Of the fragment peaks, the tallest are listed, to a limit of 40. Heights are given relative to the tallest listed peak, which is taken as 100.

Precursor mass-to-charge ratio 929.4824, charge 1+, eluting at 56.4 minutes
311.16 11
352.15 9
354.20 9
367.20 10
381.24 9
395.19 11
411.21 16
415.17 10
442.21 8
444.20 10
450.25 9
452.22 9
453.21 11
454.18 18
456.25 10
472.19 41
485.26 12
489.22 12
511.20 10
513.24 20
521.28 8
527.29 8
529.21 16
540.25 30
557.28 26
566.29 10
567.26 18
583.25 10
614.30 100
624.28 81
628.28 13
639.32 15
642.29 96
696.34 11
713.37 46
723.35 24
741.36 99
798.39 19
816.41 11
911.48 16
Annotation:
| m/z | ion |
|---|---|
| 614.30 | a7 |
| 741.36 | b8 |
| 642.29 | b7 |
| 624.28 | b7-H2O |
| 713.37 | a8 |
| 472.19 | b5 |
| 723.35 | b8-H2O |
| 798.39 | b9 |
| 454.18 | b5-H2O |
| 529.21 | b6 |
| 911.48 | precursor-H2O |
| 415.17 | int PMGE |
| 511.20 | b6-H2O |
| 444.20 | a5 |
Candidates:
1. GPMGEGLVGL (prob. 99%)
Modifications: none
Calculated mass: 928.4688 Da
Precursor error: +6.8 ppm
Share of listed intensity explained: 64%
Backbone bonds with an ion: 5 of 9
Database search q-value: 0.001
From protein: Integrin alpha-3 (ITGA3, P26006)
Organism: Homo sapiens
Observed mass: 928.475 Da
Order not shown by the fragments: G1-E5

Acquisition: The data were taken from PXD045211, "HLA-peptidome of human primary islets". The sample is from Homo sapiens. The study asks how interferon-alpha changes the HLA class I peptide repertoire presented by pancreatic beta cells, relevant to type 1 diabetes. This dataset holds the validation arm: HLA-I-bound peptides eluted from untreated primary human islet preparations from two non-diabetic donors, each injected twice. Islets lysed by bead beating in IGEPAL buffer; HLA-I complexes immunoprecipitated with W6/32 beads, peptides acid-eluted, 5 kDa filtered, C18 cleaned; nanoElute Aurora C18 60 min gradient on timsTOF SCP, DDA-PASEF. Prep note: protease digestion skipped. Measurements were performed with timsTOF SCP as the instrument.